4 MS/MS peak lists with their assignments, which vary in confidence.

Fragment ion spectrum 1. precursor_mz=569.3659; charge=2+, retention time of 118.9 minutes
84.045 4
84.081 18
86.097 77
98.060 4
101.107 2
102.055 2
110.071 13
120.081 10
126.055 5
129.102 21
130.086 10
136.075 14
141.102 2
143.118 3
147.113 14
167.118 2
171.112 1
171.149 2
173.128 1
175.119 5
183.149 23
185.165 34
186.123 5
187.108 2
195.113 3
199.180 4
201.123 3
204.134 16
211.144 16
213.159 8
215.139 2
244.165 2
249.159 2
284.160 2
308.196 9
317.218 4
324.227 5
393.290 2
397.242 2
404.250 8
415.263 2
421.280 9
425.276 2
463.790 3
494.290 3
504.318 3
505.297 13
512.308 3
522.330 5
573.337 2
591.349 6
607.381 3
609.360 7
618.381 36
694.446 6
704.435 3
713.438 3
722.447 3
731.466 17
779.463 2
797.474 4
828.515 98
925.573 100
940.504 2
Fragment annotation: 84.081: imm K-NH3; 86.097: imm L/I; 101.107: imm K; 129.102: y1-H2O; 130.086: y1-NH3; 143.118: int. LG-CO; 147.113: y1; 167.118: int. PP-CO; 171.112: int. LG; 173.128: int. SL-CO; 183.149: int. PI-CO; 185.165: a2; 186.123: y2-H2O; 187.108: y2-NH3; 195.113: int. PP; 201.123: int. SL; 204.134: y2; 211.144: int. PI; 213.159: b2; 215.139: int. LT; 308.196: int. PPI; 317.218: y3; 324.227: int. PIL; 404.250: y4; 421.280: int. PPIL; 425.276: int. PILT; 505.297: y5; 512.308: int. PILTS; 522.330: int. PPILT; 609.360: int. PPILTS; 618.381: y6; 731.466: y7; 828.515: y8; 925.573: y9
Best hit: IVPPILTSLGK, probability 0.99

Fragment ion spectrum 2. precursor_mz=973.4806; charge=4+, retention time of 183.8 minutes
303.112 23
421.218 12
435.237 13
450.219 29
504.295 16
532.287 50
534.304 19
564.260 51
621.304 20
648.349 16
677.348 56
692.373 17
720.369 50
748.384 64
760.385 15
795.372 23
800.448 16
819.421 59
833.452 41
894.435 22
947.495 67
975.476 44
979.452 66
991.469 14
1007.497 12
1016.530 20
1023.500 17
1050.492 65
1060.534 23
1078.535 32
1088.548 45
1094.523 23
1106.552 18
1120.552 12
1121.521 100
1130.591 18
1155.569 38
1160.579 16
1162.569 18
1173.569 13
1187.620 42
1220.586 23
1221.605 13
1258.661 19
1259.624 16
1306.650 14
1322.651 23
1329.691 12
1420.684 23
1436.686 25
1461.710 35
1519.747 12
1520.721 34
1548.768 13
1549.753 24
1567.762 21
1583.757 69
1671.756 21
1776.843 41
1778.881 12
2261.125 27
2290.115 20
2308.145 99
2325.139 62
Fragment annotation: 303.112: int. AAC[Carbamidomethyl]; 421.218: int. PSHV; 435.237: int. LPSH; 450.219: y4; 532.287: int. PPSLH; 534.304: int. PSHVL; 564.260: y5; 621.304: b6; 648.349: int. PSHVLN; 677.348: y6; 692.373: a7; 720.369: b7; 748.384: y7; 819.421: y8; 833.452: b8; 947.495: b9; 979.452: y9; 1050.492: y10; 1060.534: b10-H2O; 1078.535: b10; 1121.521: y11; 1162.569: y22(2+); 1220.586: y12; 1306.650: b12; 1420.684: b13; 1520.721: y28-H2O(2+); 1548.768: y15; 1549.753: b14-H2O; 1567.762: b14; 2325.139: b21-H2O
Best hit: ADLPSHVLNMLDNFPPSLHPM[Oxidation]SQLVAAC[Carbamidomethyl]AALNSESK, probability 0.55; else ADLPSHVLNM[Oxidation]LDNFPPSLHPMSQLVAAC[Carbamidomethyl]AALNSESK, probability 0.45
The doubt is over which residue is modified.

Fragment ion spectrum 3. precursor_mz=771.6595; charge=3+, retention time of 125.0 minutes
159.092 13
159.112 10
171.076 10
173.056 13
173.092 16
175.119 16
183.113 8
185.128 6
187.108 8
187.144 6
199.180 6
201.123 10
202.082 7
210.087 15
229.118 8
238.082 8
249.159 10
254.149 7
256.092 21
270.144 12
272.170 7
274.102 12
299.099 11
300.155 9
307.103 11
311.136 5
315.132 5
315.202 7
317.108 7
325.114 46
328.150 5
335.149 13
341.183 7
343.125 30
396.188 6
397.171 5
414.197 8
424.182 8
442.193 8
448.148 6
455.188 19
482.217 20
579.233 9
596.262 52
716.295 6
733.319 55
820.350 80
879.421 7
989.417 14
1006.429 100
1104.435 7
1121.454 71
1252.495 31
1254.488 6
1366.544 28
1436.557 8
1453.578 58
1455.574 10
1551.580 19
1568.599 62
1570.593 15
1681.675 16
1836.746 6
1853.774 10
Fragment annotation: 159.092: imm W; 159.112: int. SV-CO; 173.056: b2; 173.092: int. TA; 175.119: y1; 183.113: int. VT-H2O; 185.128: int. AI; 187.108: int. SV; 201.123: int. VT; 202.082: int. SN; 229.118: int. ID; 256.092: b3-H2O; 274.102: b3; 299.099: int. DSN-H2O; 300.155: int. AID; 317.108: int. DSN; 335.149: y2; 343.125: b4-H2O; 442.193: b5-H2O; 448.148: int. DSNM; 482.217: y3; 579.233: y4-NH3; 596.262: y4; 716.295: y5-NH3; 733.319: y5; 820.350: y6; 1006.429: y7; 1104.435: y8-NH3; 1121.454: y8; 1252.495: y9; 1366.544: y10; 1436.557: y11-NH3; 1453.578: y11; 1551.580: y12-NH3; 1568.599: y12; 1681.675: y13; 1836.746: y15-NH3; 1853.774: y15
Best hit: DGTSVTAIDSNMDWSHNFC[Carbamidomethyl]R, probability 0.99

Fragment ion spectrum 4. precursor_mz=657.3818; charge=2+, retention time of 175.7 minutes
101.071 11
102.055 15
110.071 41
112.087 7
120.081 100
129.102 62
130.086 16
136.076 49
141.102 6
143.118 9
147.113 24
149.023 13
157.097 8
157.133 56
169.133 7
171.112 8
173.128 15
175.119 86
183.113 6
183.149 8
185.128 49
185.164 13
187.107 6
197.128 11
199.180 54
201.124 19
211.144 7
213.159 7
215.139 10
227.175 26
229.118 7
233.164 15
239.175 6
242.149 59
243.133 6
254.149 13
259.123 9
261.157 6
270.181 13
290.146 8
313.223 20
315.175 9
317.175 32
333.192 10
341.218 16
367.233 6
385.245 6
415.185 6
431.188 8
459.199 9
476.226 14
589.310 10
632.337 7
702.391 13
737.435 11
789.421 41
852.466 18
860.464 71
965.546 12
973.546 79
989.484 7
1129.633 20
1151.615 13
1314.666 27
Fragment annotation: 112.087: imm R-NH3; 157.133: a2; 175.119: y1; 185.128: b2; 242.149: b3; 270.181: int. LGV; 290.146: y2; 313.223: a4; 341.218: b4; 385.245: int. LASL; 459.199: y3-NH3; 476.226: y3; 589.310: y4; 702.391: y5; 789.421: y6; 860.464: y7; 973.546: y8; 1129.633: y10
Best hit: ALGVLASLIWDR, probability 0.99

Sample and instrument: Derived from Schistosoma mansoni. Experimental condition: material: male head; time: adult, 45 days after mouse infection; sex: male. Cleavage enzyme: trypsin.